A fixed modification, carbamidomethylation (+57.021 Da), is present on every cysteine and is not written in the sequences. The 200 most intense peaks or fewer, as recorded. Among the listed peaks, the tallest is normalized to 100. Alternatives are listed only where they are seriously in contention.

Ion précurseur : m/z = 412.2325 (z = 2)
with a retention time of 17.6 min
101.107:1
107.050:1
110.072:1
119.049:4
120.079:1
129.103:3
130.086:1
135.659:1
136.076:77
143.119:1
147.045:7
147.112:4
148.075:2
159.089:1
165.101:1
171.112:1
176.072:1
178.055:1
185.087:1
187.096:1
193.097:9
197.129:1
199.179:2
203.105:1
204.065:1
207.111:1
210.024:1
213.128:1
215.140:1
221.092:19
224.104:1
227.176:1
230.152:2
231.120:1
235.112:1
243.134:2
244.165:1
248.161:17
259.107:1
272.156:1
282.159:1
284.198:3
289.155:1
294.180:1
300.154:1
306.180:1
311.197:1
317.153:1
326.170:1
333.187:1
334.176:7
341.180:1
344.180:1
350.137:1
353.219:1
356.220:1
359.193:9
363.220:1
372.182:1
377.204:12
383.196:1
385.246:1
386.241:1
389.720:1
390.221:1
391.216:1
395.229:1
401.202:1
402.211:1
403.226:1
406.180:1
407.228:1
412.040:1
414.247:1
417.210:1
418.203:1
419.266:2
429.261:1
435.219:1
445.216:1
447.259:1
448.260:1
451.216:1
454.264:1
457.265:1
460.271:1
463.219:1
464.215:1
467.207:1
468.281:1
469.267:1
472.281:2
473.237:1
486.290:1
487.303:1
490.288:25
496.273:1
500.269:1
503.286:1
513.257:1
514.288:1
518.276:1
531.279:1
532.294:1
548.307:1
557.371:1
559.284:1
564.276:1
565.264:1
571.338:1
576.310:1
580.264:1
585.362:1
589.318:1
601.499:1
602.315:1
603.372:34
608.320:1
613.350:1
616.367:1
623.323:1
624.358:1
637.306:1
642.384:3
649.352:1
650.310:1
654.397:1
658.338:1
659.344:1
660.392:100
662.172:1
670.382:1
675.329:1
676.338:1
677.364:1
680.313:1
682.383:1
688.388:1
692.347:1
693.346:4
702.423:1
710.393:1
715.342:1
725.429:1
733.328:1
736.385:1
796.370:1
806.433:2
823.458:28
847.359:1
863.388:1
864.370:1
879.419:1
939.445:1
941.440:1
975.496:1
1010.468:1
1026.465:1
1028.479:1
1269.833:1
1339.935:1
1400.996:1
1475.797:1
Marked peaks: 147.112: y1 +K; 248.161: y2 +T; 377.204: y3 +E; 490.288: y4 +I; 603.372: y5 +L; 660.392: y6 +G; 221.092: b2 +YG; 334.176: b3 +L; 447.259: b4 +I; 576.310: b5 +E; 129.103: y1-H2O; 130.086: y1-NH3; 230.152: y2-H2O; 359.193: y3-H2O; 472.281: y4-H2O; 585.362: y5-H2O; 642.384: y6-H2O; 193.097: a2; 306.180: a3; 419.266: a4; 548.307: a5; 403.226: prec-H2O²⁺; 823.458: prec; 143.119: internal-GL-CO; 171.112: internal-GL; 199.179: internal-LI-CO; 215.140: internal-IE-CO; 227.176: internal-LI; 243.134: internal-IE; 284.198: internal-GLI; 326.170: internal-IET-H2O; 344.180: internal-IET; 356.220: internal-LIE; 457.265: internal-LIET; 101.107: imm. K; 136.076: imm. Y; 448.260: b4+i
Peptide matches:
- YGLIETK, probability 0.98
Modified residues: none
Molecular formula: C38H62N8O12
Theoretical neutral mass: 822.4487 Da
Precursor mass error: +2.1 ppm
Bond coverage: 6 of 6
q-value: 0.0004
Neutral mass: 822.450 Da

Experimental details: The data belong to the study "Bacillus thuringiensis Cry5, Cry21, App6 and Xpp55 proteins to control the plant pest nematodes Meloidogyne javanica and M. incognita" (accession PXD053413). Organism of origin: Bacillus thuringiensis. Enzymatic digestion was performed using trypsin. Instrument | TripleTOF 6600.